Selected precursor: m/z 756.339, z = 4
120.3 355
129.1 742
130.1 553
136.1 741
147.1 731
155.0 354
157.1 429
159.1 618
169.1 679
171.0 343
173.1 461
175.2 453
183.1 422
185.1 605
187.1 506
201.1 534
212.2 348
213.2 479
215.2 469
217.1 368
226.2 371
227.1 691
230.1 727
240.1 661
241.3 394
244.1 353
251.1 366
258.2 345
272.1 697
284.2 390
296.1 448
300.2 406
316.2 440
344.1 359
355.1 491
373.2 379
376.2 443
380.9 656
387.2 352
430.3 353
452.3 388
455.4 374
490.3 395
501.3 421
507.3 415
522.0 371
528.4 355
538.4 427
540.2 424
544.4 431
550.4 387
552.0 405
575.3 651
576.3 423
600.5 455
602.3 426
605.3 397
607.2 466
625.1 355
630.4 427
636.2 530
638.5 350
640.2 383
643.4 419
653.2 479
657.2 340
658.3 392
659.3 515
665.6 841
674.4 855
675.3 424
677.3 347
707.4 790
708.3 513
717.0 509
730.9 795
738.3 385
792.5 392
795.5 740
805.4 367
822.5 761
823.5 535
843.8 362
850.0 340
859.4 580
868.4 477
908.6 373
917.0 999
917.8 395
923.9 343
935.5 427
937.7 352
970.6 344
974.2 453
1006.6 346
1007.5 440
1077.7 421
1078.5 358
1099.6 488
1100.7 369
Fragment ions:
147.1,y1
376.2,y3
507.3,y4
636.2,y5
707.4,y6
822.5,y7
935.5,y8
1006.6,y9
1077.7,y10
730.9,b14++
795.5,b15++
859.4,b16++
917.0,b17++ or b26+++
1078.5,y10 isotope
Possible sequences: {"KSEPSS(ph)PDHGSSAIEQDLAALDAEMTQK": "possible", "KSEPS(ph)SPDHGSSAIEQDLAALDAEMTQK": "unlikely", "KS(ph)EPSSPDHGSSAIEQDLAALDAEMTQK": "unlikely"}
These differ only in where the modification sits.
From protein: 1-phosphatidylinositol 4,5-bisphosphate phosphodiesterase beta-1 (Plcb1, Q9Z1B3)
Location: 977-1004

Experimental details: The sample was prepared from Mus musculus. Which instrument? Orbitrap Fusion Lumos. Fragment masses are of low resolution, good to about 0.5 m/z.